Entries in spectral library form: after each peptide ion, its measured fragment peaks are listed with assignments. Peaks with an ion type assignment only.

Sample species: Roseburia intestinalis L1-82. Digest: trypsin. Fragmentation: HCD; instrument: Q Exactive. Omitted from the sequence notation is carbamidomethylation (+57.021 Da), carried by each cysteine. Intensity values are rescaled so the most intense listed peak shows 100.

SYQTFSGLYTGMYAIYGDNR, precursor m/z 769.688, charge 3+
171.113 | 6.2 (int. GL); 175.119 | 15.4 (y1); 185.128 | 4.6 (int. AI)
207.113 | 10.0 (int. FS-CO); 212.103 | 12.4 (int. QT-H2O); 221.128 | 4.9 (int. TF-CO)
223.108 | 51.7 (a2); 230.113 | 9.5 (int. QT); 235.107 | 13.6 (int. FS)
240.134 | 6.2 (int. SGL-H2O); 249.123 | 4.4 (int. TF); 251.102 | 13.3 (b2)
258.145 | 7.1 (int. SGL); 272.135 | 15.2 (y2-NH3); 289.162 | 100.0 (y2)
292.129 | 8.5 (int. YQ); 304.129 | 5.3 (y5-NH3++); 379.160 | 8.2 (b3)
404.188 | 6.7 (y3); 444.185 | 6.6 (y4-NH3); 461.210 | 54.2 (y4)
480.210 | 7.2 (b4); 607.247 | 8.9 (y5-NH3); 609.266 | 6.5 (b5-H2O)
624.273 | 89.9 (y5); 737.357 | 52.7 (y6); 808.394 | 49.9 (y7)
866.404 | 6.4 (b8-H2O); 884.413 | 5.3 (b8); 971.458 | 35.4 (y8)
1102.497 | 6.4 (y9); 1159.519 | 18.0 (y10); 1187.538 | 6.2 (b11-H2O)
1260.566 | 11.9 (y11); 1423.625 | 6.5 (y12)
Est. probability: 0.99

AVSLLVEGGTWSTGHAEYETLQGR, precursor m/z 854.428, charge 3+
185.165 | 24.4 (int. LV-CO); 187.108 | 10.3 (int. VS); 199.180 | 21.8 (int. LL-CO)
201.123 | 76.1 (int. SL); 213.159 | 19.7 (int. LV); 227.175 | 19.6 (int. LL)
229.118 | 14.9 (int. VE); 232.140 | 31.1 (y2); 240.134 | 100.0 (b3-H2O)
258.145 | 88.4 (b3); 296.196 | 17.5 (int. SLL-H2O); 299.171 | 14.6 (int. LQG)
314.207 | 64.6 (int. SLL); 343.234 | 22.6 (a4); 353.218 | 81.1 (b4-H2O)
360.198 | 25.4 (y3); 371.229 | 44.6 (b4); 413.275 | 14.3 (int. VSLL)
456.319 | 17.9 (a5); 466.302 | 28.3 (b5-H2O); 473.283 | 15.7 (y4)
484.314 | 41.5 (b5); 574.331 | 36.0 (y5); 602.291 | 15.9 (y10++)
703.374 | 27.5 (y6); 724.841 | 15.4 (y13++); 817.881 | 21.8 (y14++)
866.436 | 43.0 (y7); 868.405 | 13.8 (y15++); 896.918 | 22.6 (y16++)
916.423 | 10.7 (y17-H2O++); 925.427 | 57.0 (y17++); 980.948 | 18.3 (y18-H2O++)
981.444 | 24.7 (y18-H2O++ isotope); 989.951 | 45.5 (y18++); 995.477 | 42.1 (y8)
1039.483 | 49.3 (y19++); 1066.516 | 71.4 (y9); 1096.028 | 24.5 (y20++)
1203.575 | 36.8 (y10); 1260.596 | 56.9 (y11); 1361.649 | 40.7 (y12)
1448.678 | 56.5 (y13); 1634.761 | 16.0 (y14)
Est. probability: 0.99

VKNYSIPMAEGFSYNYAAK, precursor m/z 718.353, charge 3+
201.123 | 15.6 (y2-NH3); 218.150 | 29.7 (y2); 228.170 | 13.5 (b2)
258.108 | 14.7 (int. AEG); 289.187 | 44.0 (y3); 300.137 | 51.7 (int. PMA)
347.135 | 38.3 (int. NYS-H2O); 349.150 | 14.3 (int. NYA); 365.145 | 24.8 (int. NYS)
429.180 | 30.9 (int. PMAE); 452.250 | 36.0 (y4); 486.201 | 14.5 (int. PMAEG)
505.278 | 10.0 (b4); 566.293 | 34.4 (y5); 592.310 | 10.9 (b5)
677.397 | 12.1 (a6); 687.380 | 15.8 (b6-H2O); 705.392 | 61.2 (b6)
724.827 | 12.1 (y13++); 729.355 | 52.3 (y6); 816.387 | 100.0 (y7)
933.486 | 14.7 (b8); 963.456 | 32.1 (y8); 1020.478 | 78.9 (y9)
1149.519 | 27.3 (y10); 1220.558 | 31.7 (y11); 1351.596 | 11.7 (y12)
Est. probability: 0.99

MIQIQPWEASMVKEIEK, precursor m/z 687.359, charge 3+
147.113 | 10.6 (y1); 159.092 | 14.8 (immonium W); 214.155 | 20.1 (int. IQ-CO)
215.139 | 8.3 (int. EI-CO); 217.137 | 100.0 (a2); 225.123 | 13.5 (int. EI-H2O)
242.150 | 30.9 (int. IQ); 243.134 | 3.3 (int. EI); 245.132 | 18.0 (b2)
256.144 | 14.6 (int. PW-CO); 258.145 | 8.4 (y2-H2O); 276.155 | 6.4 (y2)
284.139 | 17.1 (int. PW); 316.129 | 5.2 (int. WE); 370.208 | 8.6 (int. QIQ)
373.190 | 31.3 (b3); 389.239 | 6.0 (y3); 395.169 | 5.0 (int. PWE-H2O)
413.182 | 15.5 (int. PWE); 484.221 | 7.2 (int. PWEA); 486.275 | 4.8 (b4)
500.271 | 4.3 (y4-H2O); 518.282 | 7.4 (y4); 646.377 | 9.3 (y5)
675.342 | 3.2 (y11++); 723.868 | 23.7 (y12++); 745.445 | 7.9 (y6)
778.893 | 7.6 (y13-H2O++); 779.391 | 15.2 (y13-NH3++); 876.487 | 4.9 (y7)
899.462 | 3.0 (y15-H2O++); 899.961 | 3.7 (y15-NH3++); 963.517 | 10.1 (y8)
1034.555 | 13.0 (y9); 1163.596 | 13.9 (y10); 1349.682 | 6.0 (y11)
1446.729 | 24.2 (y12)
Est. probability: 0.99

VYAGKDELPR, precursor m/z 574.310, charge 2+
84.045 | 6.3 (immonium E-H2O); 84.081 | 12.5 (immonium K-NH3); 86.097 | 11.2 (immonium L/I)
101.071 | 9.6 (int. AG-CO); 112.087 | 1.1 (immonium R-NH3); 129.066 | 3.6 (int. AG)
136.076 | 100.0 (immonium Y); 158.092 | 2.4 (y1-NH3); 175.119 | 11.9 (y1)
186.123 | 16.6 (int. GK); 207.113 | 10.7 (int. YA-CO); 235.107 | 5.2 (int. YA)
235.144 | 92.2 (a2); 255.145 | 8.9 (y2-NH3); 257.161 | 3.7 (int. AGK)
263.139 | 43.0 (b2); 272.171 | 13.2 (y2); 292.129 | 2.5 (int. YAG)
334.176 | 4.9 (b3); 370.700 | 1.1 (y6-NH3++); 372.186 | 4.3 (int. AGKD)
379.214 | 7.6 (y6++); 385.255 | 12.0 (y3); 407.724 | 16.3 (y7++)
420.223 | 1.2 (int. YAGK); 443.243 | 35.8 (y8++); 514.298 | 21.2 (y4)
524.774 | 37.7 (y9++); 565.306 | 1.2 (precursor-H2O++); 629.325 | 35.0 (y5)
634.318 | 2.1 (b6); 757.417 | 7.7 (y6); 814.441 | 39.6 (y7)
868.451 | 2.2 (y8-NH3); 885.478 | 68.1 (y8); 1048.540 | 9.0 (y9)
Est. probability: 0.99

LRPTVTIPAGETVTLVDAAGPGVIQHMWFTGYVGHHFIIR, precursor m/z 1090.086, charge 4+
302.171 | 5.0 (int. TVT); 355.161 | 27.0 (int. PAGE); 381.212 | 5.5 (y9+++)
401.287 | 5.2 (y3); 456.209 | 12.2 (int. PAGET); 548.356 | 9.6 (y4)
567.361 | 6.2 (b5); 568.326 | 5.6 (b11++); 609.846 | 18.9 (b12-H2O++)
618.851 | 11.7 (b12++); 659.380 | 9.9 (b13-H2O++); 668.411 | 10.5 (b6)
685.414 | 16.4 (y5); 709.903 | 32.3 (b14-H2O++); 718.909 | 17.8 (b14++)
753.498 | 15.5 (a7); 766.446 | 7.1 (b15-H2O++); 781.492 | 100.0 (b7)
799.081 | 5.4 (y20+++); 879.494 | 16.4 (y7); 949.583 | 10.7 (b9)
950.975 | 7.4 (y15++); 978.560 | 7.5 (y8); 1006.496 | 5.6 (y16-NH3++)
1006.605 | 5.9 (b10); 1071.551 | 5.4 (y17++); 1072.048 | 10.8 (y17++ isotope)
1135.646 | 22.2 (b11); 1149.591 | 5.3 (y19++); 1198.118 | 27.0 (y20++)
1198.623 | 43.4 (y20++ isotope); 1226.629 | 37.2 (y21++); 1236.701 | 10.8 (b12)
1262.148 | 24.1 (y22++); 1297.665 | 16.4 (y23++); 1298.166 | 29.7 (y23++ isotope)
1299.691 | 15.8 (y11); 1307.774 | 6.6 (a13); 1335.767 | 11.6 (b13)
1346.673 | 6.7 (y24-NH3++); 1355.179 | 39.0 (y24++); 1404.716 | 22.3 (y25++)
1418.810 | 6.9 (b14-H2O); 1436.814 | 6.4 (b14); 1446.766 | 14.4 (y12)
1461.258 | 7.5 (y26++); 1511.784 | 13.0 (y27++); 1549.894 | 6.1 (b15)
1632.844 | 18.3 (y13); 1900.943 | 12.1 (y15); 2029.011 | 5.7 (y16)
2030.004 | 9.8 (y16 isotope)
Est. probability: 0.99